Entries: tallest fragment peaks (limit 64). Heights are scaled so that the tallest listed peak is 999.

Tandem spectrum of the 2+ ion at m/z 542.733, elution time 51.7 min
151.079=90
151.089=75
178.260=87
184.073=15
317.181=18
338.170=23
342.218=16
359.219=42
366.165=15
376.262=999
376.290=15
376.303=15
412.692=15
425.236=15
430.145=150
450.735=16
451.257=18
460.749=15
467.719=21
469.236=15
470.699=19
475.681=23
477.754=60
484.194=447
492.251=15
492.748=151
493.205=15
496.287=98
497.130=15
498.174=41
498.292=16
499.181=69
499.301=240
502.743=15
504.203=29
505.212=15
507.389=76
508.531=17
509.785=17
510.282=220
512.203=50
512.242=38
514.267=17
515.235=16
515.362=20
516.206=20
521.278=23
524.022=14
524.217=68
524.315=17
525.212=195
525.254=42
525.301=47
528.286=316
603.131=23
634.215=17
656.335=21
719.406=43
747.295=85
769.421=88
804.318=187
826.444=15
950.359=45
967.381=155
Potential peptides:
- NEM(ox)ENLGYV (0.90)
Modifications: oxidation on M3
Chemical formula: C45H69N11O18S
Calculated mass: 1083.4543 Da
Cleavages seen: 4 of 8
Taxon: Homo sapiens
Observed mass: 1083.451 Da
Fragment matches: y3 at 338.17, y4 at 451.26, b5 at 634.22, b6 at 747.30, b7 at 804.32, b8 at 967.38, b8-NH3 at 950.36

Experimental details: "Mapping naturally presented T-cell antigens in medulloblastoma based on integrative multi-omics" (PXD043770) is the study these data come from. The sample was sourced from Homo sapiens. Sample conditions: material: brain tumor tissue; clinical group: medulloblastoma; extract: HLA class I immunoprecipitation (W6/32). No enzymatic digestion preceded the measurement of these peptides. Measured on Orbitrap Fusion Lumos (CID).